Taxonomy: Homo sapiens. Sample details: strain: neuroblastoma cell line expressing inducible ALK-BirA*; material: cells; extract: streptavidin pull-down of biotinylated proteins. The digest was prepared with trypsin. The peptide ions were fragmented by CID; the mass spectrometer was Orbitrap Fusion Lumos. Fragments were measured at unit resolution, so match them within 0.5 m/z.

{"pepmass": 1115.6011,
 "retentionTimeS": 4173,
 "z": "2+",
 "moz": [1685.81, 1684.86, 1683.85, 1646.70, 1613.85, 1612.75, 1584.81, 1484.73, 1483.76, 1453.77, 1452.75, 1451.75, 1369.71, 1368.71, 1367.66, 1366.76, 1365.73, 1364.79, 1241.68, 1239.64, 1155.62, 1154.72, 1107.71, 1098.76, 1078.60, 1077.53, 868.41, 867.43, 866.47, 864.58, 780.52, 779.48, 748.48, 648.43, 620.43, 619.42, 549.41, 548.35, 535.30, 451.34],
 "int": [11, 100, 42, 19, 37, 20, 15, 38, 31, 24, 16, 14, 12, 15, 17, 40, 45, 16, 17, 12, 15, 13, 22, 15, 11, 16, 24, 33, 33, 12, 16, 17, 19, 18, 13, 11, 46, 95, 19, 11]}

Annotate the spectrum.
mz,ion
451.34,y1
548.35,y2
619.42,y3
748.48,y4
1154.72,y7
1364.79,y9
1451.75,y10
535.30,b2
648.43,b3
779.48,b4
866.47,b5
1239.64,b8
620.43,a3
549.41,y2 iso1
1452.75,y10 iso1

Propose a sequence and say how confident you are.
[TMTpro]-TEIMSPLYQDEAPK[TMTpro], near certain, 99%

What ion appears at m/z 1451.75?
The peak at m/z 1451.75 comes from y10, that is, the last 10 residues (SPLYQDEAPK), charge 1+.

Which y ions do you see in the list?
y1, y2, y3, y4, y7, y9 and y10.

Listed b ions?
b2, b3, b4, b5 and b8.